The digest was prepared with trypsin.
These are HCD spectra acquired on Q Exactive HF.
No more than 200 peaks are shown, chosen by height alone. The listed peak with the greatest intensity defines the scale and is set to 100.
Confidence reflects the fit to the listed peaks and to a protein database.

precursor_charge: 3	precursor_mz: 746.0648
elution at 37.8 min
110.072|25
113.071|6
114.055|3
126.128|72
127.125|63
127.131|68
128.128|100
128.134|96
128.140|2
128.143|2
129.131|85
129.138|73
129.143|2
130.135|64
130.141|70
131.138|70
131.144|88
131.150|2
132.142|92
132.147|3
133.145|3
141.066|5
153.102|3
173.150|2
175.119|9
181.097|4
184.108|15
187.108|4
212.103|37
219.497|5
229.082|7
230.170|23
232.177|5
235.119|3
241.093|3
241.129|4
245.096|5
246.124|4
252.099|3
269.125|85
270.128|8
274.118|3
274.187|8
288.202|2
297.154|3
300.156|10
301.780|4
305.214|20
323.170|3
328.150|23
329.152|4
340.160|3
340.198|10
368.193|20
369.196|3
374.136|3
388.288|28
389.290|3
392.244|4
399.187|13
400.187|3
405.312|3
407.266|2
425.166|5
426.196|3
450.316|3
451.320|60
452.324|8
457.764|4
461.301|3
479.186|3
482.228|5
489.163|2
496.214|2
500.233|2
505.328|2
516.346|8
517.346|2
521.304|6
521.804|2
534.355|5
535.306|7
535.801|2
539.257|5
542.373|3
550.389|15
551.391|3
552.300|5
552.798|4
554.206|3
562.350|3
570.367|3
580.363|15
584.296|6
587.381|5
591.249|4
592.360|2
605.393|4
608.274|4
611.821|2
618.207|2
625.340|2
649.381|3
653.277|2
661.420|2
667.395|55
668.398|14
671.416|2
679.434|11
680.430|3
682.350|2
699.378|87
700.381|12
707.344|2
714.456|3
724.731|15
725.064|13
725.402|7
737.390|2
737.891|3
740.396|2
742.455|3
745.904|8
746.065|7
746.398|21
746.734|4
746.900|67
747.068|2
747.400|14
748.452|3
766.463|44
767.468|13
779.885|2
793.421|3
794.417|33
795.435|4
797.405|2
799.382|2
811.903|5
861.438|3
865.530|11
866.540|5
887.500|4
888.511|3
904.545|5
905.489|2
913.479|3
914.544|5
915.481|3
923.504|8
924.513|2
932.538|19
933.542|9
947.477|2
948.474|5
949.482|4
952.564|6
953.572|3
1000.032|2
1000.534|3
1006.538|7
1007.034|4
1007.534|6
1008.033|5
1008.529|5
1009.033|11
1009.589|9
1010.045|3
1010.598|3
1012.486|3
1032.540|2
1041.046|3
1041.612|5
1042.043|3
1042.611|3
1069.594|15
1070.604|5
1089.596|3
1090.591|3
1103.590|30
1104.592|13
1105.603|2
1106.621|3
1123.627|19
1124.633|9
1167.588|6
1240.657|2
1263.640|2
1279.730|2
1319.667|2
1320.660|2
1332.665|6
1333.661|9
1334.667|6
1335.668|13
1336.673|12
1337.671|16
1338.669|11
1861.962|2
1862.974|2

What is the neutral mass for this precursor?
2235.173 Da = 3 × (m/z − 1.00728).

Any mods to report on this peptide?
Yes. Modification entry: acetylation on the N-terminus, a TMTpro tag on K6, oxidation on M9 and a TMTpro tag on K14.

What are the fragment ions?
immonium H: 110.072
b1: 114.055
reporter: 126.128
reporter: 127.125
reporter: 127.131
reporter: 128.128
reporter: 128.134
reporter: 128.140
reporter: 128.143
reporter: 129.131
reporter: 129.138
reporter: 129.143
reporter: 130.135
reporter: 130.141
reporter: 131.138
reporter: 131.144
reporter: 131.150
reporter: 132.142
reporter: 132.147
reporter: 133.145
b2: 229.082
a3: 300.156
cleaved tag: 305.214
b3: 328.150
b3+i: 329.152
internal PM(ox)E: 374.136
b4: 399.187
b4+i: 400.187
y1: 451.320
y1+i: 452.324
b6-H2O²⁺: 457.764
b5-H2O: 482.228
internal PM(ox)ED: 489.163
b5: 500.233
b7²⁺: 535.306
y2: 550.389
y2+i: 551.391
y7-CH4SO²⁺: 552.300
y7-CH4SO²⁺+i: 552.798
y7²⁺: 584.296
internal ATK(tmtpro)-H2O: 587.381
internal ATK(tmtpro): 605.393
internal PM(ox)EDE: 618.207
y3-H2O: 661.420
internal TK(tmtpro)H: 671.416
y3: 679.434
precursor-CH4SO³⁺: 724.731
precursor-CH4SO³⁺+i: 725.064
precursor-CH4SO³⁺+2i: 725.402
precursor-NH3³⁺: 740.396
internal ATK(tmtpro)H: 742.455
precursor³⁺: 746.065
a6: 904.545
y5-H2O: 905.489
y5: 923.504
y5+i: 924.513
b6: 932.538
b6+i: 933.542
y6-CH4SO: 1006.538
y6-CH4SO+i: 1007.534
y6-CH4SO+2i: 1008.529
b7: 1069.594
b7+i: 1070.604
y7-CH4SO: 1103.590
y7-CH4SO+i: 1104.592
y7-CH4SO+2i: 1105.603
y7: 1167.588
y8-CH4SO: 1240.657

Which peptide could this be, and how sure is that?
(ac)-ADVATK(tmtpro)HPM(ox)EDEVK(tmtpro)
Match probability: 0.99
Next best: none in contention